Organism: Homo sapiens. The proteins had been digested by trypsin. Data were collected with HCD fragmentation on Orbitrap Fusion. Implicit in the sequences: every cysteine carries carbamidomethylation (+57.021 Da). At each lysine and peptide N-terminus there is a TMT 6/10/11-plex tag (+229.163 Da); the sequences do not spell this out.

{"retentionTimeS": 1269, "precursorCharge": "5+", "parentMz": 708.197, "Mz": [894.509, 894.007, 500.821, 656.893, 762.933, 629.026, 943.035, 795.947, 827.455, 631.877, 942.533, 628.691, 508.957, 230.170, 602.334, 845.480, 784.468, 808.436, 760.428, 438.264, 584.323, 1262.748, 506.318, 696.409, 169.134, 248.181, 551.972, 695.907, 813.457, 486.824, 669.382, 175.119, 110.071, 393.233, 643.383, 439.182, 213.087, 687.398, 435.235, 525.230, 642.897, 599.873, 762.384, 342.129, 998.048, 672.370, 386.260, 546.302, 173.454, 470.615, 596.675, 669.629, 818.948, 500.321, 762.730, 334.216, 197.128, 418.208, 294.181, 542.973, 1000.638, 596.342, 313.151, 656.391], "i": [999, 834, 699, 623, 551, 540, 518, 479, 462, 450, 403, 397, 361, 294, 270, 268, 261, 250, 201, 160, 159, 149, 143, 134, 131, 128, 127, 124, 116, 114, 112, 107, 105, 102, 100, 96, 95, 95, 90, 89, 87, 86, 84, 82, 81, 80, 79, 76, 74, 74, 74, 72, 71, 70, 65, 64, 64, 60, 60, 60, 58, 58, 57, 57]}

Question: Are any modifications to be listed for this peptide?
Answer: No reportable modification.

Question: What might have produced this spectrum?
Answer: YIHKPTNPDEPPVAEQPKPLYPYR [0.99]

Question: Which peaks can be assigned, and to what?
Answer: {"imm(H)": 110.07, "int(PV-CO)": 169.13, "y(1)": 175.12, "int(PV)": 197.13, "int(PD)": 213.09, "intact tag": 230.17, "int(PPV)": 294.18, "int(PTN)": 313.15, "b(4)+++": 334.22, "int(PDE)": 342.13, "b(1)": 393.23, "y(3)-NH3": 418.21, "y(3)": 435.24, "b(7)+++": 438.26, "int(PDEP)": 439.18, "b(8)+++": 470.62, "b(4)++": 500.82, "b(2)": 506.32, "b(9)+++": 508.96, "int(PTNPD)": 525.23, "b(10)+++": 551.97, "b(11)+++": 584.32, "y(13)+++": 596.34, "y(13)+++ 13C": 596.68, "b(6)++": 599.87, "y(14)+++": 628.69, "y(14)+++ 13C": 629.03, "y(8)++": 631.88, "b(3)": 643.38, "b(7)++": 656.89, "y(9)-NH3++": 687.40, "y(9)++": 695.91, "b(8)-H2O++": 696.41, "y(10)++": 760.43, "b(9)++": 762.93, "y(11)++": 795.95, "y(6)": 808.44, "b(10)-NH3++": 818.95, "b(10)++": 827.46, "y(12)++": 845.48, "y(13)++": 894.01, "y(13)++ 13C": 894.51, "y(14)++": 942.53, "y(14)++ 13C": 943.04, "y(15)-H2O++": 998.05, "b(4)": 1000.64, "y(8)": 1262.75}